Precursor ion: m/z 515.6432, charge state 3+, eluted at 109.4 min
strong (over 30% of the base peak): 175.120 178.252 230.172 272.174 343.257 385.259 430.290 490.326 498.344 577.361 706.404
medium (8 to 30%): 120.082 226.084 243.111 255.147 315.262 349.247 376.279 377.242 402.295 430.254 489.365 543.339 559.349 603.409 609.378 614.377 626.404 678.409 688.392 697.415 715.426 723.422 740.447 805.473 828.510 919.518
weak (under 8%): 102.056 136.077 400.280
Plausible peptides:
- (+229.16)-FLSEVNQIIPR | 99%
Precursor mass error: +9.9 ppm
Explained intensity: 64%
Taxon: Desulfitobacterium hafniense
Precursor neutral mass: 1543.908 Da
Order not shown by the fragments: none
Marked peaks: 102.056 (imm E) | 120.082 (imm F) | 175.120 (y1) | 230.172 (cleaved tag) | 243.111 (int. NQ) | 255.147 (y2-NH3) | 272.174 (y2) | 349.247 (a1) | 377.242 (b1) | 385.259 (y3) | 490.326 (b2) | 498.344 (y4) | 559.349 (b3-H2O) | 577.361 (b3) | 609.378 (y5-NH3) | 626.404 (y5) | 678.409 (a4) | 688.392 (b4-H2O) | 706.404 (b4) | 723.422 (y6-NH3) | 740.447 (y6) | 805.473 (b5) | 919.518 (b6)

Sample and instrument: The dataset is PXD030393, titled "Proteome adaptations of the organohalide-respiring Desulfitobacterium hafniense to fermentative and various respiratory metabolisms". Derived from Desulfitobacterium hafniense DCB-2. Recorded for this sample: strain: DCB-2; material: cells; extract: OFF-Gel peptide fraction; fraction: 07. The digest was prepared with trypsin. Mass spectrometer: Orbitrap Fusion Lumos. Fragmentation method: HCD.